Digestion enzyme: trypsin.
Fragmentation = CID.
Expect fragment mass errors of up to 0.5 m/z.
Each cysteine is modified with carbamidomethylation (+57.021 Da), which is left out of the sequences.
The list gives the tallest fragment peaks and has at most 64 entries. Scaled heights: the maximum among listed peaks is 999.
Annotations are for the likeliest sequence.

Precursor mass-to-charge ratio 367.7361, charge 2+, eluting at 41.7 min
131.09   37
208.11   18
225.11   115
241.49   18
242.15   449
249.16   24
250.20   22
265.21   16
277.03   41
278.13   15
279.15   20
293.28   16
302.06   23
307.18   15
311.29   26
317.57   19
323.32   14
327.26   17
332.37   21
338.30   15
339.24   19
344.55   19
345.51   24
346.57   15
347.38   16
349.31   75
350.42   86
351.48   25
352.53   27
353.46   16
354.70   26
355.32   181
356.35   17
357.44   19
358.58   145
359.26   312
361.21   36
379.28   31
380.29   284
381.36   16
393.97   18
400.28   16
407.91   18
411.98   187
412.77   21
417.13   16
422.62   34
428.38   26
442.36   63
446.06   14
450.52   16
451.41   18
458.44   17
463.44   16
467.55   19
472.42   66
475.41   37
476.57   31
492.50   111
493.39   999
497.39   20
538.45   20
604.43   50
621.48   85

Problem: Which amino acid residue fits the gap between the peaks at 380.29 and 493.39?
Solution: A residue mass of 113.08, that of leucine or isoleucine (L/I), matches the observed gap of 113.10.

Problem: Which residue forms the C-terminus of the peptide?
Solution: Lysine, written K.

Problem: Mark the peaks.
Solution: 225.11 = b2-NH3; 242.15 = b2; 311.29 = y6(2+); 355.32 = b3; 356.35 = b3 13C; 358.58 = p-H2O(2+); 380.29 = y4; 381.36 = y4 13C; 475.41 = y5-H2O; 493.39 = y5; 604.43 = y6-NH3; 621.48 = y6

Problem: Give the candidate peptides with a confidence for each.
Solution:
* LQIPAGK[Label:13C(6)15N(2)] - 90%

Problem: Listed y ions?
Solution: y4, y5 and y6.